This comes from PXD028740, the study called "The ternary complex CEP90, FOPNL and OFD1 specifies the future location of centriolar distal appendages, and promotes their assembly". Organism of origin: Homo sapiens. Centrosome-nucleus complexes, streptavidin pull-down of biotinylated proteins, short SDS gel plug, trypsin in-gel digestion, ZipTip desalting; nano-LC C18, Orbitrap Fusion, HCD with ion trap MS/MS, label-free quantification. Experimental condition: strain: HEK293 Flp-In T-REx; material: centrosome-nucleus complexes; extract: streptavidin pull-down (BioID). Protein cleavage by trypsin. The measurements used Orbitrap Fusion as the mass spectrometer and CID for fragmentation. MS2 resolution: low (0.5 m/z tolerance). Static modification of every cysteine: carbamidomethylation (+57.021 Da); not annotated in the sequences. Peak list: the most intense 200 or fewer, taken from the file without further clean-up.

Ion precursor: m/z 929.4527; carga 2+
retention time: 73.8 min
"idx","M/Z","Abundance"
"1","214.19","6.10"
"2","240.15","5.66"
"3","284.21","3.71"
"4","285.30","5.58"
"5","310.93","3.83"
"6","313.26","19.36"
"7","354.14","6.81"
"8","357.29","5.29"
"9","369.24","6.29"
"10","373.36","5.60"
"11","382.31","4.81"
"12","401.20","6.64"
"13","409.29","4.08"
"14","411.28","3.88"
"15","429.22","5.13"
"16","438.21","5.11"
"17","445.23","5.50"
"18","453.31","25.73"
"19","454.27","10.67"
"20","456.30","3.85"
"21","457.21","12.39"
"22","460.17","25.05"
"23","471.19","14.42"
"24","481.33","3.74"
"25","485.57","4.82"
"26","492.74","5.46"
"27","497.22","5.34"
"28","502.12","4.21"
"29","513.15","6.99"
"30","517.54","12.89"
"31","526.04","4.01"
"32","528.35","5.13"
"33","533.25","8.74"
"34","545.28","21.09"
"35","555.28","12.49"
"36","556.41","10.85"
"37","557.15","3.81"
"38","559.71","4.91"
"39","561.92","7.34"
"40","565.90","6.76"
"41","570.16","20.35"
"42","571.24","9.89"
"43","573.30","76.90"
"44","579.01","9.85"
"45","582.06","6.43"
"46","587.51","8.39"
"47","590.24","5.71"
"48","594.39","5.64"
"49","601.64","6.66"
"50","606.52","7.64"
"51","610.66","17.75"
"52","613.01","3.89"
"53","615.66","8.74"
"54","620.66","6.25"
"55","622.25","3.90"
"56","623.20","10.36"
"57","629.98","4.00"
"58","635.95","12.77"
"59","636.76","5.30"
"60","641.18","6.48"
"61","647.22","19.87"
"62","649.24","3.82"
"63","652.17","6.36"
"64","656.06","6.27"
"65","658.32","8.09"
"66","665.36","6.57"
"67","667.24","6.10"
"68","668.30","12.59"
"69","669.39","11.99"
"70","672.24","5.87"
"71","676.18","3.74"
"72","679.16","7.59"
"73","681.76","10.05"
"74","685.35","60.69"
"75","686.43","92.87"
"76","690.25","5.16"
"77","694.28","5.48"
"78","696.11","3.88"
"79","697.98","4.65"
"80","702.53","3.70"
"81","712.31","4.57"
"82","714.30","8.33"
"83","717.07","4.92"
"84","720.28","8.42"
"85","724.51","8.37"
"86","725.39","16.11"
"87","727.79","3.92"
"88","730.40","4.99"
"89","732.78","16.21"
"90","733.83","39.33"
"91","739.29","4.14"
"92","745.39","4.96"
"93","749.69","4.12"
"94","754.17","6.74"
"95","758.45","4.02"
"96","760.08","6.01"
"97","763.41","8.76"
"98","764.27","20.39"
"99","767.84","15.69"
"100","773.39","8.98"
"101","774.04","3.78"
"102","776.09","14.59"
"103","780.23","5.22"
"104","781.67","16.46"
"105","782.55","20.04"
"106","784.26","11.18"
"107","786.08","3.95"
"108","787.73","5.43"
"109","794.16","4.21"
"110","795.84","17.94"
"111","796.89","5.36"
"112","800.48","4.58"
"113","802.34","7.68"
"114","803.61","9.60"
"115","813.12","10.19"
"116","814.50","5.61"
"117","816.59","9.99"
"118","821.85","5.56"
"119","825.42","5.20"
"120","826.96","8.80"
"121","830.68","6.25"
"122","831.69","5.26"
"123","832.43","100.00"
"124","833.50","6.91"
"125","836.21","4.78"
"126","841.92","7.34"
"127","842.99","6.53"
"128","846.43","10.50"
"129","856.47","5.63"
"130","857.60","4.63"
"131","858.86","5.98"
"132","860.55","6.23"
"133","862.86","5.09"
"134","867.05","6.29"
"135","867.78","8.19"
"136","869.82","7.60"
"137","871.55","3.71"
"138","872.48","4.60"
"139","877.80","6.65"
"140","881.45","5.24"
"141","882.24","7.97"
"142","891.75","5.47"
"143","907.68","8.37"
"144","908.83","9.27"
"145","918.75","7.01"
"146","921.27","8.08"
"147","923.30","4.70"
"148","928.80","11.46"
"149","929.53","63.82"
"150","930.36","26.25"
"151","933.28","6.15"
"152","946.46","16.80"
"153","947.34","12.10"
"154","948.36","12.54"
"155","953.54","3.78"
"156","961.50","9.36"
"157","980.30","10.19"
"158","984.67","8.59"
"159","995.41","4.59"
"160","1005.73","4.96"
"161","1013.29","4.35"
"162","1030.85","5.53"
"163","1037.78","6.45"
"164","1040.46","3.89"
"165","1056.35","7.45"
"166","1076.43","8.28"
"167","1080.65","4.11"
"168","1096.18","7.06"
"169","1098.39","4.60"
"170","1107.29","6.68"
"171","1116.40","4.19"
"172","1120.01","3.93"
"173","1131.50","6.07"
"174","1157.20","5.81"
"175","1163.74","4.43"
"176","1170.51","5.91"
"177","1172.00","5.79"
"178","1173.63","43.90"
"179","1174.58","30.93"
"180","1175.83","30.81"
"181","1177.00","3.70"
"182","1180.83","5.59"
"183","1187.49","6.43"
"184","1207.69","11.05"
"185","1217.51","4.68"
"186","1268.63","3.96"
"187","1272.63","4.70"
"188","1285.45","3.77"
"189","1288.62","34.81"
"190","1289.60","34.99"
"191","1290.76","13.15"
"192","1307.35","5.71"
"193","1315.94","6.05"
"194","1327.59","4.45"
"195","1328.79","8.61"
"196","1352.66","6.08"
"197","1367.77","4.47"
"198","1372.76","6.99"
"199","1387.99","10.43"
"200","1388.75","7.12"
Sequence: AAAVSAVDPDAGNGELCIK
P(correct): 0.85
Close rivals: none close
Mods: only the fixed ones; Molecular formula: C77H128N22O29S; Theoretical neutral mass: 1856.8938 Da; Precursor error: -1.6 ppm; Explained intensity: 18%; Protein: Transcription initiation factor TFIID subunit 2 (TAF2, Q6P1X5); Organism: Homo sapiens; Precursor neutral mass: 1856.891 Da; Termini: one end was not made by the enzyme; Residues whose order the peaks leave open: S5-A6, A11-G12, N13-E15, L16-K19
What each peak is:
533.25 → y4
833.50 → y7
961.50 → y9
1076.43 → y10
1173.63 → y11
587.51 → y11^2+
1288.62 → y12
773.39 → y15^2+
214.19 → b3
313.26 → b4
471.19 → b6
685.35 → b8
782.55 → b9
872.48 → y8-H2O
382.31 → b5-H2O
453.31 → b6-H2O
454.27 → b6-H2O iso1
1174.58 → y11 iso1
1289.60 → y12 iso1